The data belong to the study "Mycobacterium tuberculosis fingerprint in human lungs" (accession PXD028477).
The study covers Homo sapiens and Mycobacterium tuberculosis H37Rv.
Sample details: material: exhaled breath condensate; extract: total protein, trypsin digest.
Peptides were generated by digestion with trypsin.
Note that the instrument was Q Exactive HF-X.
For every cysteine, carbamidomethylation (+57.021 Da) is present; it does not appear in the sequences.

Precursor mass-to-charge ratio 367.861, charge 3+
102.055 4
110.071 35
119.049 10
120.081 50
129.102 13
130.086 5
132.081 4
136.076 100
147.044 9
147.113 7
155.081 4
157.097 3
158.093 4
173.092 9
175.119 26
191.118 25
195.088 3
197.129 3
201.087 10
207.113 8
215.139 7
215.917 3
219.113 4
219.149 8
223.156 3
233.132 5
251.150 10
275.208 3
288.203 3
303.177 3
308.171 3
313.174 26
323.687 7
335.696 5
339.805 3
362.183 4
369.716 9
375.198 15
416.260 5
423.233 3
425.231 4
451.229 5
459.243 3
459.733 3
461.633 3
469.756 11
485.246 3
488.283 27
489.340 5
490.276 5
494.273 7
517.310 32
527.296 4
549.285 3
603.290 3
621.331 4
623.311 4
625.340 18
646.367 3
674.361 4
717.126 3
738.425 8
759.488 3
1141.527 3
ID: YAELHLAER, near certain, 99%
PTMs: none; Elemental formula: C49H76N14O15; Monoisotopic mass: 1100.5615 Da; Backbone bonds with an ion: 6 of 8; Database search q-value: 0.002; Protein match: Decaprenyl-phosphate phosphoribosyltransferase (Rv3806c, P9WFR5); Species: Mycobacterium tuberculosis; Order taken from the database: A2-E3, A7-E8
Assignments:
102.055 4 Imm-E
110.071 35 Imm-H
119.049 10 ?
120.081 50 ?
129.102 13 ?
130.086 5 ?
132.081 4 ?
136.076 100 Imm-Y
147.044 9 ?
147.113 7 ?
155.081 4 ?
157.097 3 ?
158.093 4 y1-NH3
173.092 9 int. AE-CO
175.119 26 y1
191.118 25 ?
195.088 3 ?
197.129 3 ?
201.087 10 int. AE
207.113 8 a2
215.139 7 ?
215.917 3 ?
219.113 4 ?
219.149 8 ?
223.156 3 int. LH-CO
233.132 5 ?
251.150 10 int. LH
275.208 3 ?
288.203 3 ?
303.177 3 ?
308.171 3 ?
313.174 26 y5²⁺
323.687 7 ?
335.696 5 ?
339.805 3 ?
362.183 4 parent-NH3³⁺
369.716 9 y6²⁺
375.198 15 y3
416.260 5 ?
423.233 3 ?
425.231 4 y7-H2O²⁺
451.229 5 int. AELH
459.243 3 ?
459.733 3 ?
461.633 3 ?
469.756 11 y8²⁺
485.246 3 ?
488.283 27 y4
489.340 5 ?
490.276 5 ?
494.273 7 ?
517.310 32 ?
527.296 4 ?
549.285 3 ?
603.290 3 ?
621.331 4 ?
623.311 4 ?
625.340 18 y5
646.367 3 ?
674.361 4 ?
717.126 3 ?
738.425 8 y6
759.488 3 ?
1141.527 3 ?